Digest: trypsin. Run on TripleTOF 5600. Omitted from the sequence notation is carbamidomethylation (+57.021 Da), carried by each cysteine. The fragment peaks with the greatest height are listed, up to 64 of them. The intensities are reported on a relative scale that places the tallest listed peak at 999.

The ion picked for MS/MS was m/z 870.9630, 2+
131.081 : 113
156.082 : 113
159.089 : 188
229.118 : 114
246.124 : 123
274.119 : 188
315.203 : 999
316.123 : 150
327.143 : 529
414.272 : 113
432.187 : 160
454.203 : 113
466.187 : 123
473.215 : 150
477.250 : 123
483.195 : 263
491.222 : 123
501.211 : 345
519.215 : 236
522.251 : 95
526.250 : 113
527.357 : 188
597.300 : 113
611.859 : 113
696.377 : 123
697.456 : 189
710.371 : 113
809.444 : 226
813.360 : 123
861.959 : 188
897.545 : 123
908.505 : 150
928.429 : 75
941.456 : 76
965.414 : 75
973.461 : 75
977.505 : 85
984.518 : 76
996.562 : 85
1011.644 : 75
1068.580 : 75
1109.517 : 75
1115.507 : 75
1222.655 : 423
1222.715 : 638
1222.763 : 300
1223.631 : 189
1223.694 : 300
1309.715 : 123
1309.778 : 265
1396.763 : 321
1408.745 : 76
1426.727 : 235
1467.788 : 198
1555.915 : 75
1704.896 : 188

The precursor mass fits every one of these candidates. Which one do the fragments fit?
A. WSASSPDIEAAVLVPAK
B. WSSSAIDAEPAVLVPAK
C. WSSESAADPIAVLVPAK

A fits best. Matched b and y ion counts: 15 for A, 11 for B and 8 for C.

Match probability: 0.99
Annotated peaks:
imm W 159.089
int(DI) 229.118
a2 246.124
b2 274.119
y3 315.203
b3-H2O 327.143
y4 414.272
b4 432.187
a5 491.222
b5-H2O 501.211
b5 519.215
int(PDIEA) 526.250
y5 527.357
y12^2 611.859
y7 697.456
precursor-H2O^2 861.959
y9 897.545
b11 1115.507
y12 1222.715
y13 1309.715
y14 1396.763
b14 1426.727
y15 1467.788